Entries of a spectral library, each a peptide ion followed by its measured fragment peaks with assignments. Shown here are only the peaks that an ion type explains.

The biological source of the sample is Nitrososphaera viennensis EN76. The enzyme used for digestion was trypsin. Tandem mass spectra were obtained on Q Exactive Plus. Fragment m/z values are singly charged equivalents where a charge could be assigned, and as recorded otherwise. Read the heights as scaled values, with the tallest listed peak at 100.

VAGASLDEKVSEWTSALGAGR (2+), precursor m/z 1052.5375
> 171.114		1 b2+
> 228.134		6 b3+
> 232.140		3 y2+
> 299.170		2 b4+
> 303.178		1 y3+
> 360.199		10 y4+
> 473.284		3 y5+
> 544.320		2 y6+
> 614.308		1 b7+
> 631.350		3 y7+
> 732.396		7 y8+
> 743.364		4 b8+
> 871.450		4 b9+
> 918.480		8 y9+
> 967.478		9 y19++
> 970.514		9 b10+
> 1003.005		3 y20++
> 1043.541		7 prec-H2O++
> 1047.525		8 y10+
> 1057.548		2 b11+
> 1134.555		37 y11+
> 1233.628		27 y12+
> 1361.713		11 y13+
> 1490.759		8 y14+
> 1605.775		15 y15+
> 1718.872		1 y16+
> 2104.062		100 prec+
Assignment confidence: 99%

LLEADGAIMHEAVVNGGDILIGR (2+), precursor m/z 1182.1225
> 175.119		2 y1+
> 199.181		3 a2+
> 227.175		4 b2+
> 232.140		8 y2+
> 345.225		4 y3+
> 356.217		1 b3+
> 458.309		4 y4+
> 571.391		12 y5+
> 599.303		2 b6+
> 642.348		1 a7+
> 670.341		11 b7+
> 783.420		2 b8+
> 800.463		5 y8+
> 897.472		1 y9-NH3+
> 911.492		6 y18++
> 914.499		13 y9+
> 1013.575		15 y10+
> 1051.521		7 b10+
> 1112.648		7 y11+
> 1251.606		6 b12+
> 1312.724		16 y13+
> 1350.660		6 b13+
> 1449.775		33 y14+
> 1580.835		17 y15+
> 1693.910		4 y16+
> 2363.238		100 prec+
Assignment confidence: 99%

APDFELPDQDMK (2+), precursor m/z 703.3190
> 120.081		19 Imm-F
> 129.102		37 y1-H2O+
> 130.087		3 y1-NH3+
> 141.102		36 a2+
> 147.113		15 y1+
> 169.098		18 b2+
> 185.092		5 internal PD-CO
> 213.087		50 internal PD
> 266.112		3 b3-H2O+
> 277.118		5 internal FE
> 278.153		22 y2+
> 284.124		22 b3+
> 341.144		2 internal PDQ
> 360.156		9 internal PDF
> 392.147		5 internal DFE
> 393.179		4 y3+
> 403.197		11 a4+
> 431.189		3 b4+
> 456.173		19 internal PDQD
> 489.196		18 internal PDFE
> 521.239		16 y4+
> 532.240		3 a5+
> 560.234		6 b5+
> 602.283		14 internal PDFEL
> 636.273		3 y5+
> 645.325		5 a6+
> 673.317		5 b6+
> 733.318		100 y6+
> 846.404		33 y7+
> 975.437		18 y8+
> 1122.503		9 y9+
> 1237.531		21 y10+
Assignment confidence: 99%